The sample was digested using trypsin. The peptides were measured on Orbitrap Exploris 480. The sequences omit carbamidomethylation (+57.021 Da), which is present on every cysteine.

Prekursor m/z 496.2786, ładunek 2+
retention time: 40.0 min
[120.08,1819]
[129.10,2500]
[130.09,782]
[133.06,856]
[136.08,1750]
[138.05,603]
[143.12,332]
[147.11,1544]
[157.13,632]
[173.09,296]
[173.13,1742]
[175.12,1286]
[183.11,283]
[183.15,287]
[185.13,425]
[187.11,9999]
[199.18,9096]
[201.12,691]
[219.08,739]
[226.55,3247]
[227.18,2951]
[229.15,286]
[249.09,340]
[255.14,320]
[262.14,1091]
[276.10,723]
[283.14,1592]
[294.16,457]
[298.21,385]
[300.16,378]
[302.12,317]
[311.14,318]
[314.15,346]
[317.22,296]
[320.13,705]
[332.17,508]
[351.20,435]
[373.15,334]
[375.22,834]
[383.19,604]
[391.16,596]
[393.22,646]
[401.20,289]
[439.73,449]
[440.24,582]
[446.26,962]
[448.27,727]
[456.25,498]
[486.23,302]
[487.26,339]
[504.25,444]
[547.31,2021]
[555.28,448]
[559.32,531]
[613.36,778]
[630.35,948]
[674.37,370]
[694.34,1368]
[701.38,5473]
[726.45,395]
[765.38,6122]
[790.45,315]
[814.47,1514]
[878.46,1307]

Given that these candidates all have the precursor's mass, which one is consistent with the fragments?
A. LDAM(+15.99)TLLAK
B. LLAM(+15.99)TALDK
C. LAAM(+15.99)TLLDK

Select B (LLAM(+15.99)TALDK).

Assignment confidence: 99%
Peak annotations: 129.10 y(1)-H2O, 130.09 y(1)-NH3, 147.11 y(1), 199.18 a(2), 227.18 b(2), 262.14 y(2), 298.21 b(3), 300.16 int(ALD), 302.12 int(AM(+15.99)T-H2O), 320.13 int(AM(+15.99)T), 351.20 y(7)-CH4SO++, 375.22 y(3), 383.19 y(7)++, 391.16 int(AM(+15.99)TA), 401.20 int(TALD), 439.73 y(8)++, 446.26 y(4), 547.31 y(5), 630.35 y(6)-CH4SO, 694.34 y(6), 701.38 y(7)-CH4SO, 765.38 y(7), 814.47 y(8)-CH4SO, 878.46 y(8)